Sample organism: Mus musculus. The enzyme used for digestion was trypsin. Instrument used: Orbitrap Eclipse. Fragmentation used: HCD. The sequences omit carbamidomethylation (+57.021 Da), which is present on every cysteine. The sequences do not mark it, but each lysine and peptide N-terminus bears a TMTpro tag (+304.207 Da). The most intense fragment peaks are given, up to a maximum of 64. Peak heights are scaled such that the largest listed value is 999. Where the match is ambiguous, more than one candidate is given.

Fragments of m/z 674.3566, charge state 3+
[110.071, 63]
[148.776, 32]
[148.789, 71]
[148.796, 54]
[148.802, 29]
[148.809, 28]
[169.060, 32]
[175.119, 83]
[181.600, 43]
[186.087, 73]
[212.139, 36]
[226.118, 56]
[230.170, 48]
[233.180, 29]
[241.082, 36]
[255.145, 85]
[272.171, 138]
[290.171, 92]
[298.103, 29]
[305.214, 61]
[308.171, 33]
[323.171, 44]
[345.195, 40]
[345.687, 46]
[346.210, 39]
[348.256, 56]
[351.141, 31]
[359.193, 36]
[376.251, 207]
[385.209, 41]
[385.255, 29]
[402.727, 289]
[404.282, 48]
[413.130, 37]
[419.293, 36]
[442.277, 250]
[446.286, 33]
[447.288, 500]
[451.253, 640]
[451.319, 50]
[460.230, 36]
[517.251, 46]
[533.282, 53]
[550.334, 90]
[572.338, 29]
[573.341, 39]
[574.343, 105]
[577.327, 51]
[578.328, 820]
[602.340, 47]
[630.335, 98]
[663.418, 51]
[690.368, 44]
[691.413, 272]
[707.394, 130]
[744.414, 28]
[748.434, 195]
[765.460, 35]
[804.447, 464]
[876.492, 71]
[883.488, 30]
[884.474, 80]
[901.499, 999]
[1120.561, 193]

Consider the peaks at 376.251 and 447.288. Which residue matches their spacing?
Gap 71.037: alanine (A), residue mass 71.037.

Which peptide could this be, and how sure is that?
AAMLGQEDPPQHGLPR (0.99)

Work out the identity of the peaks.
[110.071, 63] imm H
[148.776, 32] none
[148.789, 71] none
[148.796, 54] none
[148.802, 29] none
[148.809, 28] none
[169.060, 32] none
[175.119, 83] y1
[181.600, 43] none
[186.087, 73] internal GQ
[212.139, 36] none
[226.118, 56] internal PQ
[230.170, 48] none
[233.180, 29] none
[241.082, 36] none
[255.145, 85] y2-NH3
[272.171, 138] y2
[290.171, 92] y5 2+
[298.103, 29] none
[305.214, 61] whole tag
[308.171, 33] internal HGL
[323.171, 44] internal PPQ
[345.195, 40] none
[345.687, 46] y6-NH3 2+
[346.210, 39] none
[348.256, 56] a1
[351.141, 31] none
[359.193, 36] none
[376.251, 207] b1
[385.209, 41] none
[385.255, 29] y3
[402.727, 289] y7 2+
[404.282, 48] none
[413.130, 37] none
[419.293, 36] a2
[442.277, 250] y4
[446.286, 33] none
[447.288, 500] b2
[451.253, 640] y8 2+
[451.319, 50] none
[460.230, 36] internal PPQH
[517.251, 46] internal PPQHG
[533.282, 53] internal PQHGL
[550.334, 90] a3
[572.338, 29] none
[573.341, 39] none
[574.343, 105] none
[577.327, 51] none
[578.328, 820] b3
[602.340, 47] none
[630.335, 98] internal PPQHGL
[663.418, 51] a4
[690.368, 44] y6-NH3
[691.413, 272] b4
[707.394, 130] y6
[744.414, 28] none
[748.434, 195] b5
[765.460, 35] none
[804.447, 464] y7
[876.492, 71] b6
[883.488, 30] none
[884.474, 80] y8-NH3
[901.499, 999] y8
[1120.561, 193] b8